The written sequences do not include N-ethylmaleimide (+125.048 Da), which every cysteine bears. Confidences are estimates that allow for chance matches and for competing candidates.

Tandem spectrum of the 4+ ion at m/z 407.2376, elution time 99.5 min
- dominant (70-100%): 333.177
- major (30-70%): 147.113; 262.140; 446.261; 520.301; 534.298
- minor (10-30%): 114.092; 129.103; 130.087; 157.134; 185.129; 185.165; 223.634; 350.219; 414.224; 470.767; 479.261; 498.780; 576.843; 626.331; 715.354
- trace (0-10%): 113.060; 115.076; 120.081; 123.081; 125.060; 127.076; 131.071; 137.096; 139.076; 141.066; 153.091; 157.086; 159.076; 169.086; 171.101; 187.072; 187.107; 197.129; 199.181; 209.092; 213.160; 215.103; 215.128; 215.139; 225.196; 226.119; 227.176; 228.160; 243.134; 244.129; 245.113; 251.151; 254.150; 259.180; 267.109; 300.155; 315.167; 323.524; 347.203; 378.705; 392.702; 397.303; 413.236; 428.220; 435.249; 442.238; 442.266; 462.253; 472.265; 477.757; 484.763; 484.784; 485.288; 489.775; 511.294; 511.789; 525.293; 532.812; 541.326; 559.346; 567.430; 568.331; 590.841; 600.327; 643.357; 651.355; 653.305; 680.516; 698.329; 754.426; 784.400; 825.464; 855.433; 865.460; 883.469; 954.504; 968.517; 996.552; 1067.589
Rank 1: VLHEFKELALLADK
Est. probability: 99%
Next best: none found
Precursor error: +1.5 ppm
Intensity explained: 61%
Cleavages seen: 12 of 13
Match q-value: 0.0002
Protein match: LD30155p (lost, Q9VN21)
Protein positions: 93-106
Organism: Drosophila melanogaster
Order not shown by the fragments: V1-L2
Peaks accounted for:
120.081  imm(F)
129.103  y1-H2O
130.087  y1-NH3
147.113  y1
157.134  internal LA-CO
159.076  internal AD-CO
185.129  internal LA
185.165  a2
187.072  internal AD
199.181  internal LL-CO
213.160  b2
215.139  internal EL-CO
223.634  y4++
227.176  internal LL
243.134  internal EL
244.129  y2-H2O
245.113  y2-NH3
251.151  internal LH
262.140  y2
267.109  internal HE
300.155  internal LAD
315.167  y3-H2O
333.177  y3
350.219  b3
442.238  b7++
442.266  internal KELA
446.261  y4
479.261  b4
489.775  b8-H2O++
498.780  b8++
525.293  b9-H2O++
534.298  b9++
559.346  y5
590.841  b10++
626.331  b5
754.426  b6
865.460  b7-H2O
883.469  b7
996.552  b8
1067.589  b9

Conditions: Derived from Drosophila melanogaster. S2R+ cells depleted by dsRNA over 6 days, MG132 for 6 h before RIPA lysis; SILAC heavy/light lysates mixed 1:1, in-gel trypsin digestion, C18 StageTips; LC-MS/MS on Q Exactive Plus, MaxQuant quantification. Sample conditions: strain: S2R+; material: cells; silac mix: Hakai knockdown (heavy) vs lacZ control knockdown (light), forward. The protease used was trypsin. MS2 spectra: HCD, acquired on Q Exactive Plus.